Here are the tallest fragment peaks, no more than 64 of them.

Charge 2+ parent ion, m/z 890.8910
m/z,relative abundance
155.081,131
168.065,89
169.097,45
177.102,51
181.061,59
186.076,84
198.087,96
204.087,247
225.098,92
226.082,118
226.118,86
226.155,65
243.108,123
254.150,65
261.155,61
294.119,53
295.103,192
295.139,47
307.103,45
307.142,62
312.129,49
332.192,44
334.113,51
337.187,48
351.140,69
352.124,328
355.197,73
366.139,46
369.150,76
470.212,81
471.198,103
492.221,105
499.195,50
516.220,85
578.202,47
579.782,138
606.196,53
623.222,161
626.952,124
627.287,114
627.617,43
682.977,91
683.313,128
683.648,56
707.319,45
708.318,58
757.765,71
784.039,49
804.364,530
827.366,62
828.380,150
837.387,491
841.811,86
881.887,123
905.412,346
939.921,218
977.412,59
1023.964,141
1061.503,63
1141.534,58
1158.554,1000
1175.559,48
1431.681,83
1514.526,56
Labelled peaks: nothing assigned
Likeliest peptide: no peptide assigned

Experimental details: Protein cleavage by trypsin. Fragmentation mode: HCD.